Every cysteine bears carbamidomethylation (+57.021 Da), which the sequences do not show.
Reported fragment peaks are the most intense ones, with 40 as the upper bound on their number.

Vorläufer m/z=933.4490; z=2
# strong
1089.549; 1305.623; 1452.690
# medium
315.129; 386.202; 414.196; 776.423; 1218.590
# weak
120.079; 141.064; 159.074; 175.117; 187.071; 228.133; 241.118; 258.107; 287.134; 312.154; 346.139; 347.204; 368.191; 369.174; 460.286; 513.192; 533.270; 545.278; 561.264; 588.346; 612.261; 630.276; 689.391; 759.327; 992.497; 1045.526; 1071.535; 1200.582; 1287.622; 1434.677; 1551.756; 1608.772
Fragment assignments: 175.117: y1, 347.204: y3, 460.286: y4, 588.346: y6, 689.391: y7, 776.423: y8, 992.497: y10, 1089.549: y11, 545.278: y11 2+, 1218.590: y12, 1305.623: y13, 1452.690: y14, 1551.756: y15, 1608.772: y16, 187.071: b2, 258.107: b3, 315.129: b4, 414.196: b5, 561.264: b6, 1071.535: y11-H2O, 1200.582: y12-H2O, 1287.622: y13-H2O, 1434.677: y14-H2O, 759.327: b8-H2O, 159.074: a2, 287.134: a4, 386.202: a5, 533.270: a6, 228.133: int. AGV, 120.079: F immonium
Top hit: N(deam)AAGVFSEPSESTGAITAR
Posterior probability: 99%
PTMs: deamidation on N1
Formula: C78H124N22O31
Share of listed intensity explained: 92%
Bonds covered: 14 of 18
From protein: Titin (TTN, Q8WZ42)
Residues: 23444-23462
Organism: Homo sapiens
Precursor neutral mass: 1864.883 Da
Residues whose order the peaks leave open: N1-A2, S10-E11, G14-A15, T17-A18

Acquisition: organism=Homo sapiens. The sample was digested using trypsin. Fragmentation: HCD.